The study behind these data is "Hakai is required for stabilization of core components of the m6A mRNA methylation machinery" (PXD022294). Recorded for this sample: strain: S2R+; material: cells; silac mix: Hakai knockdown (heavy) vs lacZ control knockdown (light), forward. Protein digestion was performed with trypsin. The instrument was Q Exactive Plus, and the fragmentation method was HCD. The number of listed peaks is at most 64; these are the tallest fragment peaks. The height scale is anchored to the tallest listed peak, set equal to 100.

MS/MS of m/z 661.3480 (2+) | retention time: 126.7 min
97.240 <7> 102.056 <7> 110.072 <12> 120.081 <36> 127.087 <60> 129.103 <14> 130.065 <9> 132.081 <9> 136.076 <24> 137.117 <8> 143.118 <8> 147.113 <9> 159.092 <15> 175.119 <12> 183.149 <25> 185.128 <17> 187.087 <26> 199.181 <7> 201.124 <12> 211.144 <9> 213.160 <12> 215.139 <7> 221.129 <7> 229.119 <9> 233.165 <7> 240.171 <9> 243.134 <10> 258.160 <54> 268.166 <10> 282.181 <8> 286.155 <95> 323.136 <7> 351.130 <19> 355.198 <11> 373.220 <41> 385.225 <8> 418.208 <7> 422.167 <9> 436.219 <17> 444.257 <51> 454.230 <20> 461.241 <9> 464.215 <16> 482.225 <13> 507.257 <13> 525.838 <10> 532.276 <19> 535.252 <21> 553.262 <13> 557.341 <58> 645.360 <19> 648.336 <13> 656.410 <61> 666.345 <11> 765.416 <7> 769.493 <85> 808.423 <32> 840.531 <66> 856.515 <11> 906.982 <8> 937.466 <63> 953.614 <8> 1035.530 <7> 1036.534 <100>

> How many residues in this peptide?
Residues: 10.

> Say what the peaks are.
1036.53 [y8], 286.16 [b2], 937.47 [y7], 258.16 [a2], 120.08 [imm. F], 808.42 [y6], 136.08 [imm. Y], 532.28 [y4], 645.36 [y5], 185.13 [y1], 159.09 [imm. W], 461.24 [y3], 385.23 [b3], 102.06 [imm. E]

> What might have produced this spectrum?
VWVEYLAFER[+10.0083]
Posterior probability: 99%
Alternatives: n/a

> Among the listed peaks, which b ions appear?
b2 and b3.

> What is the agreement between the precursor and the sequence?
By calculation the m/z is 661.3444, which means an error of +5.5 ppm.